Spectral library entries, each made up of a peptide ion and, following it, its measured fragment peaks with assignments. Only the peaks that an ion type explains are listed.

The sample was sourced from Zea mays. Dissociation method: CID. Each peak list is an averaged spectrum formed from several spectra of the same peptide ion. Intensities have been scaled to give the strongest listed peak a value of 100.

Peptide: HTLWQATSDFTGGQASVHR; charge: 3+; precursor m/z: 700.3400
498.271 31 y4
569.307 50 y5
594.271 12 b10²⁺
666.325 42 b5
697.363 19 y6
737.368 28 b6
754.381 41 y7
811.402 100 y8
838.411 21 b7
912.455 65 y9
1040.471 30 b9
1187.525 13 b10
ID confidence: very high, 99%

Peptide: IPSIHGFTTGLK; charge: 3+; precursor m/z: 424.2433
317.209 8 y3
338.179 9 internal SIH
430.727 39 y8²⁺
431.236 8 y8²⁺ iso1
519.311 22 y5
530.783 22 y10²⁺
579.313 18 y11²⁺
666.369 26 y6
723.393 100 y7
842.429 10 y8-H2O
860.453 70 y8
983.507 4 a10
1011.520 6 b10
1060.563 24 y10
ID confidence: very high, 99%